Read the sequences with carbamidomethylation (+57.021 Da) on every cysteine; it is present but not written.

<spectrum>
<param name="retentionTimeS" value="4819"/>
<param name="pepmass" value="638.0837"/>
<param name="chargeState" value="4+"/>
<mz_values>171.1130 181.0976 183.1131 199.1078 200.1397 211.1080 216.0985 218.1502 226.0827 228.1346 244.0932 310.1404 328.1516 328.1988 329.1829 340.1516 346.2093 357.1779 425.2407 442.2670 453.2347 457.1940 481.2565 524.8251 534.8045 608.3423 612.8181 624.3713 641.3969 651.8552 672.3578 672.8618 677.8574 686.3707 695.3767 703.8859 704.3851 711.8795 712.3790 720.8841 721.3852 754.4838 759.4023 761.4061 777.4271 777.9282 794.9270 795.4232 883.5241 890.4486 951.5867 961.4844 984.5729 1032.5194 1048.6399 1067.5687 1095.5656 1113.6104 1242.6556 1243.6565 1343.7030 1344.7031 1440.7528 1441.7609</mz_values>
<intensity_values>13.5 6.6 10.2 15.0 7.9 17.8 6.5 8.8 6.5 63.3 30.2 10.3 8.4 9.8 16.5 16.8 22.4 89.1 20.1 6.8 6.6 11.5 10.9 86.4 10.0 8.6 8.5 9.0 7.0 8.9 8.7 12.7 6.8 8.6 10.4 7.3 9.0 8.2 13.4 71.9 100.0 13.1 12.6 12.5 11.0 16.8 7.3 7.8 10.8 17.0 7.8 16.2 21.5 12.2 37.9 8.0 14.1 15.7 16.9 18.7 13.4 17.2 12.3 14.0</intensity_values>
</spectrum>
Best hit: KLLEDRLAEFSSQAAEEEEKVK
Confidence in the match: 0.90
Molecular formula: C110H181N29O40 | Theoretical neutral mass: 2548.3021 Da | Protein's organism: Homo sapiens | Measured neutral mass: 2548.306 Da
Matched peaks: y7 890.4486; y8 961.4844; b13^2 759.4023; y6 761.4061; y9 1032.5194; b12^2 695.3767; b9^2 534.8045; b11^2 651.8552; b12-H2O^2 686.3707; b10^2 608.3423; b14^2+i 795.4232; b14^2 794.9270

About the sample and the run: Sampled organism(s): Homo sapiens. Conditions of this sample: strain: HEK293T; material: Myc-BRD4 immunoprecipitate gel band; genotype: overexpression of Myc-BRD4. Proteins were subjected to digestion with trypsin. Setup: Orbitrap Fusion Lumos, HCD.